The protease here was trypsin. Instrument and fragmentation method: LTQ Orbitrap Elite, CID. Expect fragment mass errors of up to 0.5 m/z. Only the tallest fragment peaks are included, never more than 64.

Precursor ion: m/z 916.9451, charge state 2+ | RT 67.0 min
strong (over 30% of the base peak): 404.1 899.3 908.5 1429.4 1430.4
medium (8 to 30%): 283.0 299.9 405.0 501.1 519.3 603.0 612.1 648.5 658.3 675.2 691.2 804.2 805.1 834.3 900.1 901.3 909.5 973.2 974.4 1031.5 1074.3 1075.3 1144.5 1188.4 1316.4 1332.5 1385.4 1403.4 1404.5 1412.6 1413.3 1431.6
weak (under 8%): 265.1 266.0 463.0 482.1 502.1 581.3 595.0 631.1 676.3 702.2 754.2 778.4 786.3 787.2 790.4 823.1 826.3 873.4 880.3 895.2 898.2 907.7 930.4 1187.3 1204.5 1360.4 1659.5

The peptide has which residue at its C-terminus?
R = arginine.

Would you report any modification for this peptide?
Modifications to report: none.

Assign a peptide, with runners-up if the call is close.
  NGQLSELTGEERDAASR 0.99

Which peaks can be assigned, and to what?
y4 at 404.1; y6 +RD at 675.2; y7 +E at 804.2; y11 at 1204.5; b3 +NGQ at 299.9; b13 at 1429.4; y5-H2O at 501.1; y7-NH3 at 787.2; y10-NH3 at 1074.3; y12-NH3 at 1316.4; y13-NH3 at 1403.4; b3-NH3 at 283.0; b5-H2O at 482.1; b6-NH3 at 612.1; b8-NH3 at 826.3; y4 iso1 at 405.0; y6 iso1 at 676.3; y7 iso1 at 805.1; y10-NH3 iso1 at 1075.3; y13-NH3 iso1 at 1404.5; b13 iso1 at 1430.4

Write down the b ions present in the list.
b3 and b13.

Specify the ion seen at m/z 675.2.
At m/z 675.2: y6, corresponding to the last 6 residues (RDAASR), charge 1+.

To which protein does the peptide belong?
ABC transporter ATP-binding/permease protein YojI (yojI, P33941), residues 524 to 540.

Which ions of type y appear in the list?
y4, y6, y7 and y11.